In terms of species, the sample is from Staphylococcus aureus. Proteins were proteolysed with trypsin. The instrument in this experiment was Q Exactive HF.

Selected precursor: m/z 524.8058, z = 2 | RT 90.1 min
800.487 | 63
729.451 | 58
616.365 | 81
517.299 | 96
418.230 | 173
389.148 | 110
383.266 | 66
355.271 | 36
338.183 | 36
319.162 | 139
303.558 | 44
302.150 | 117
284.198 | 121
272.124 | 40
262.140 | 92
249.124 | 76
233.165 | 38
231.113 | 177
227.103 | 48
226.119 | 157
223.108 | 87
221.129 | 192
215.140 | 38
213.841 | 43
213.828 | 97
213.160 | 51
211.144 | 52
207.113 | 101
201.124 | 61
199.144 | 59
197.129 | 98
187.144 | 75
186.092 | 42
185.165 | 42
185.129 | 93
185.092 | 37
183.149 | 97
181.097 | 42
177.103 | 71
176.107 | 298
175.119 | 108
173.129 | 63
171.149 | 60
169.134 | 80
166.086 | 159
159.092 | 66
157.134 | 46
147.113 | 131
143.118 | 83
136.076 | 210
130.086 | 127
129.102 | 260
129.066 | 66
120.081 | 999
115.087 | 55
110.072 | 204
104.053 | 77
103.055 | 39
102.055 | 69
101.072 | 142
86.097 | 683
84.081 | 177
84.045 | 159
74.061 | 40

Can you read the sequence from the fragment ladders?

Precursor: m/z 524.8058; charge: 2+; neutral mass: 1047.597 Da.

The y ions, taken from the C-terminus, build up from water plus a proton (19.018):
y1 147.113: +128.095 = K
y2 262.140: +115.027 = D
y3 319.162: +57.022 = G
y4 418.230: +99.068 = V
y5 517.299: +99.069 = V
y6 616.365: +99.066 = V
y7 729.451: +113.086 = L/I
y8 800.487: +71.036 = A
Spacing between the final y ion and MH+: 248.12 = a gap that may be F + T (this step gives no order)

Putting the steps together: (248.12 Da)ALVVVGDK. This is not a full sequence. Mass does not tell L from I, so L stands for either.

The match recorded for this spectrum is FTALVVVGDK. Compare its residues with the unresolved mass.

- FT: calculated 248.116, observed 248.12
Calculated mass 1047.596 Da; observed 1047.597 Da.

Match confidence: secure, 99%
Assignments: immonium T = 74.061, immonium K-NH3 = 84.081, immonium L/I = 86.097, immonium F = 120.081, y1-H2O = 129.102, y1-NH3 = 130.086, y1 = 147.113, internal-AL-CO = 157.134, internal-VV-CO = 171.149, internal-AL = 185.129, internal-LV-CO = 185.165, internal-VV = 199.144, internal-LV = 213.160, a2 = 221.129, b2-H2O = 231.113, b2 = 249.124, y2 = 262.140, internal-VGD = 272.124, internal-ALV = 284.198, b3-H2O = 302.150, y3 = 319.162, internal-ALVV = 383.266, y4 = 418.230, y5 = 517.299, y6 = 616.365, y7 = 729.451, y8 = 800.487